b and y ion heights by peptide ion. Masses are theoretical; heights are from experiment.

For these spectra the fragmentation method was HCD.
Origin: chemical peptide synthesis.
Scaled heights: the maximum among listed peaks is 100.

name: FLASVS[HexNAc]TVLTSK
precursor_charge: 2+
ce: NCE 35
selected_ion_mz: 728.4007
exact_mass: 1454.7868
#1 147.113|7 = y(1)
#2 234.145|25 = y(2)
#3 261.160|100 = b(2)
#4 332.197|27 = b(3)
#5 335.193|52 = y(3)
#6 419.229|17 = b(4)
#7 448.277|84 = y(4)
#8 518.297|18 = b(5)
#9 519.290|3 = y(8)^2+
#10 547.345|38 = y(5)
#11 648.393|38 = y(6)
#12 938.504|4 = y(7)
#13 1124.604|3 = y(9)
#14 1195.642|2 = y(10)
$$$$

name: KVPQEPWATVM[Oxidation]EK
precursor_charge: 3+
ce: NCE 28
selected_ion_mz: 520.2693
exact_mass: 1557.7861
#1 147.113|4 = y(1)
#2 228.171|23 = b(2)
#3 276.155|4 = y(2)
#4 291.666|3 = b(5)^2+
#5 312.157|9 = y(5)^2+
#6 325.223|1 = b(3)
#7 340.192|6 = b(6)^2+
#8 347.676|6 = y(6)^2+
#9 423.191|21 = y(3)
#10 433.232|5 = b(7)^2+
#11 453.282|14 = b(4)
#12 468.751|8 = b(8)^2+
#13 489.242|53 = y(8)^2+
#14 519.274|2 = b(9)^2+
#15 522.259|27 = y(4)
#16 582.325|46 = b(5)
#17 623.307|75 = y(5)
#18 666.319|22 = y(11)^2+
#19 679.377|34 = b(6)
#20 694.344|100 = y(6)
#21 865.457|20 = b(7)
#22 880.423|20 = y(7)
#23 936.494|5 = b(8)
#24 977.476|20 = y(8)
#25 1106.519|3 = y(9)
$$$$

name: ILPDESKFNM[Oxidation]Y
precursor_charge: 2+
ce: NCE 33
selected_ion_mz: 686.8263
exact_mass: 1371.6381
#1 182.081|10 = y(1)
#2 227.175|25 = b(2)
#3 329.117|14 = y(2)
#4 443.159|5 = y(3)
#5 573.742|100 = y(9)^2+
#6 590.228|6 = y(4)
#7 630.284|5 = y(10)^2+
#8 718.323|12 = y(5)
#9 805.355|25 = y(6)
#10 934.398|27 = y(7)
#11 1049.424|38 = y(8)
#12 1146.477|38 = y(9)
$$$$

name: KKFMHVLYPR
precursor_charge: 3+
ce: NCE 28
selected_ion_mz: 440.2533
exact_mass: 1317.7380
#1 129.102|48 = b(2)^2+
#2 175.119|19 = y(1)
#3 257.197|3 = b(2)
#4 272.172|14 = y(2)
#5 324.197|3 = y(5)^2+
#6 336.686|24 = b(5)^2+
#7 386.220|24 = b(6)^2+
#8 392.727|24 = y(6)^2+
#9 435.235|62 = y(3)
#10 442.762|5 = b(7)^2+
#11 458.247|6 = y(7)^2+
#12 531.781|24 = y(8)^2+
#13 548.319|100 = y(4)
#14 595.829|69 = y(9)^2+
#15 647.388|45 = y(5)
#16 672.365|12 = b(5)
#17 784.446|9 = y(6)
#18 915.487|6 = y(7)
$$$$

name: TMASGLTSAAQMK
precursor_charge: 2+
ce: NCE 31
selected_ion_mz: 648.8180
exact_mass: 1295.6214
#1 147.113|6 = y(1)
#2 233.095|92 = b(2)
#3 278.153|9 = y(2)
#4 304.133|21 = b(3)
#5 391.165|4 = b(4)
#6 406.212|11 = y(3)
#7 448.186|3 = b(5)
#8 477.249|20 = y(4)
#9 548.286|12 = y(5)
#10 561.270|2 = b(6)
#11 635.318|34 = y(6)
#12 736.366|65 = y(7)
#13 849.450|17 = y(8)
#14 906.471|44 = y(9)
#15 993.503|69 = y(10)
#16 1064.541|100 = y(11)
$$$$

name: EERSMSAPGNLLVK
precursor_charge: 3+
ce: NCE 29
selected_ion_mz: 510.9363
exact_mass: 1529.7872
#1 147.113|10 = y(1)
#2 246.181|4 = y(2)
#3 359.265|3 = y(3)
#4 360.653|3 = b(6)^2+
#5 370.737|100 = y(7)^2+
#6 406.255|1 = y(8)^2+
#7 502.226|1 = b(4)
#8 586.392|4 = y(5)
#9 633.266|5 = b(5)
#10 643.414|24 = y(6)
#11 720.298|24 = b(6)
#12 740.466|88 = y(7)
#13 791.335|40 = b(7)
#14 811.504|3 = y(8)
#15 898.536|3 = y(9)
$$$$

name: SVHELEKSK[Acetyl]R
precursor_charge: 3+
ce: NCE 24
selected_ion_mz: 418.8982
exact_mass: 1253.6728
#1 187.108|8 = b(2)
#2 216.632|2 = y(3)^2+
#3 280.679|4 = y(4)^2+
#4 324.167|3 = b(3)
#5 345.224|1 = y(2)
#6 401.743|5 = y(6)^2+
#7 432.257|17 = y(3)
#8 453.209|3 = b(4)
#9 466.264|13 = y(7)^2+
#10 534.793|100 = y(8)^2+
#11 560.352|4 = y(4)
#12 566.293|3 = b(5)
#13 584.328|3 = y(9)^2+
#14 689.394|2 = y(5)
#15 695.336|4 = b(6)
#16 802.478|5 = y(6)
$$$$

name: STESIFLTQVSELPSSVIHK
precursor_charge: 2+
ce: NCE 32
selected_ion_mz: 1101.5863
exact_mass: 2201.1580
#1 147.113|4 = y(1)
#2 189.087|15 = b(2)
#3 284.172|36 = y(2)
#4 318.130|12 = b(3)
#5 397.256|23 = y(3)
#6 405.162|29 = b(4)
#7 496.324|4 = y(4)
#8 518.246|12 = b(5)
#9 583.356|7 = y(5)
#10 665.314|13 = b(6)
#11 670.388|6 = y(6)
#12 712.891|2 = y(13)^2+
#13 767.441|100 = y(7)
#14 778.398|7 = b(7)
#15 842.967|3 = y(15)^2+
#16 879.446|5 = b(8)
#17 880.525|39 = y(8)
#18 1007.504|3 = b(9)
#19 1009.568|16 = y(9)
#20 1028.533|2 = b(19)^2+
#21 1096.600|77 = y(10)
#22 1106.573|6 = b(10)
#23 1195.668|46 = y(11)
#24 1323.727|19 = y(12)
#25 1424.774|68 = y(13)
#26 1537.858|26 = y(14)
#27 1684.927|30 = y(15)
$$$$

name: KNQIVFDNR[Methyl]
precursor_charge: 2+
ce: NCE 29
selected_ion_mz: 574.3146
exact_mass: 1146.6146
#1 189.135|6 = y(1)
#2 243.145|16 = b(2)
#3 303.178|79 = y(2)
#4 371.204|12 = b(3)
#5 418.204|10 = y(3)
#6 484.288|13 = b(4)
#7 510.267|3 = y(8)^2+
#8 565.273|54 = y(4)
#9 583.356|11 = b(5)
#10 664.341|100 = y(5)
#11 730.425|3 = b(6)
#12 777.425|67 = y(6)
#13 845.452|27 = b(7)
#14 905.484|60 = y(7)
#15 1019.527|97 = y(8)
$$$$

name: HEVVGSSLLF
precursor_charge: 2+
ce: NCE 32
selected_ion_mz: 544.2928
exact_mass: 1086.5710
#1 166.086|79 = y(1)
#2 261.637|5 = b(5)^2+
#3 267.109|27 = b(2)
#4 279.170|41 = y(2)
#5 348.669|2 = b(7)^2+
#6 366.177|26 = b(3)
#7 465.246|30 = b(4)
#8 522.267|17 = b(5)
#9 609.299|20 = b(6)
#10 696.331|99 = b(7)
#11 809.415|100 = b(8)
#12 922.499|20 = b(9)
$$$$

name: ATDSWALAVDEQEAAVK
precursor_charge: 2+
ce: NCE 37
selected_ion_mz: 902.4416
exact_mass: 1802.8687
#1 147.113|55 = y(1)
#2 173.092|65 = b(2)
#3 246.181|43 = y(2)
#4 288.119|30 = b(3)
#5 317.218|56 = y(3)
#6 375.151|49 = b(4)
#7 388.255|100 = y(4)
#8 517.298|51 = y(5)
#9 561.230|20 = b(5)
#10 632.267|16 = b(6)
#11 645.357|23 = y(6)
#12 745.352|6 = b(7)
#13 774.399|37 = y(7)
#14 816.389|5 = b(8)
#15 889.426|51 = y(8)
#16 988.495|39 = y(9)
#17 1059.532|61 = y(10)
#18 1172.616|37 = y(11)
#19 1243.653|26 = y(12)
#20 1429.732|4 = y(13)
$$$$